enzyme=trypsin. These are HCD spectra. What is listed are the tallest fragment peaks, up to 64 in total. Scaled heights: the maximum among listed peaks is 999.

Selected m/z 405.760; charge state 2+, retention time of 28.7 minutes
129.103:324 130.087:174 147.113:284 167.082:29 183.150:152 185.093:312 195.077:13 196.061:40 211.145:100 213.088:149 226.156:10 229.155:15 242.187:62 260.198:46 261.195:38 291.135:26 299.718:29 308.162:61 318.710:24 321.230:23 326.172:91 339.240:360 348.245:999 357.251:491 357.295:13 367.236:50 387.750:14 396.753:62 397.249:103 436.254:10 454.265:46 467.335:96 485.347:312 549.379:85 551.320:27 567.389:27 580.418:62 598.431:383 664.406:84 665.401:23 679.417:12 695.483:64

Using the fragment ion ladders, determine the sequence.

The precursor at m/z 405.760, charge 2+, has a neutral mass of 809.505 Da.

y ladder, starting at 19.018 for water plus a proton, read from the C-terminus:
y1 147.113: +128.095 = K
y2 260.198: +113.085 = L/I
y3 357.251: +97.053 = P
y4 485.347: +128.096 = K
y5 598.431: +113.084 = L/I
y6 695.483: +97.052 = P
The last y ion falls 115.03 short of MH+, which corresponds to D

Take a proton (1.007) as the start and read the b series from the N-terminus:
b2 213.088: +212.081 = perhaps D + P (order unknown)
b3 326.172: +113.084 = L/I
b4 454.265: +128.093 = K
b5 551.320: +97.055 = P
b6 664.406: +113.086 = L/I
The last b ion falls 128.10 short of MH+ minus water, which corresponds to K

With a calculated mass of 809.501 Da, DPLKPLK is the matched peptide. The mass differences alone cannot distinguish L from I.

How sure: near certain
Identified fragments:
147.113	y1 +K
260.198	y2 +L
357.251	y3 +P
485.347	y4 +K
598.431	y5 +L
299.718	y5++
695.483	y6 +P
348.245	y6++
213.088	b2 +DP
326.172	b3 +L
454.265	b4 +K
551.320	b5 +P
664.406	b6 +L
129.103	y1-H2O
130.087	y1-NH3
242.187	y2-H2O
339.240	y3-H2O
467.335	y4-H2O
195.077	b2-H2O
308.162	b3-H2O
436.254	b4-H2O
185.093	a2
396.753	parent-H2O++
397.249	parent-NH3++
183.150	internal-PL-CO
211.145	internal-PL
226.156	internal-KP
549.379	internal-PLKPL